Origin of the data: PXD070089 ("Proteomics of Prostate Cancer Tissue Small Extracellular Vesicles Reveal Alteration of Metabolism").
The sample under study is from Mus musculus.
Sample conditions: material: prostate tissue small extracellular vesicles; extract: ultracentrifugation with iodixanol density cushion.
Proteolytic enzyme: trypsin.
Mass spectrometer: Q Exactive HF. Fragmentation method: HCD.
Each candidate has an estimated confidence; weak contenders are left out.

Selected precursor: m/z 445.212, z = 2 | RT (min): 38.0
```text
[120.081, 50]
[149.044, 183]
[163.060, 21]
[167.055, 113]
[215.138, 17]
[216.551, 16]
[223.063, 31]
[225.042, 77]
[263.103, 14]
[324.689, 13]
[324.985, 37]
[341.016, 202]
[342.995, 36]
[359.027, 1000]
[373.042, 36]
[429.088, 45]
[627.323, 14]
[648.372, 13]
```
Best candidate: FDAFFSR
Assignment confidence: 0.60
Other candidates: another sequence or form (0.40)
Precursor neutral mass: 888.409 Da
Ion assignments: 120.081 (immonium F) | 263.103 (b2) | 627.323 (y5)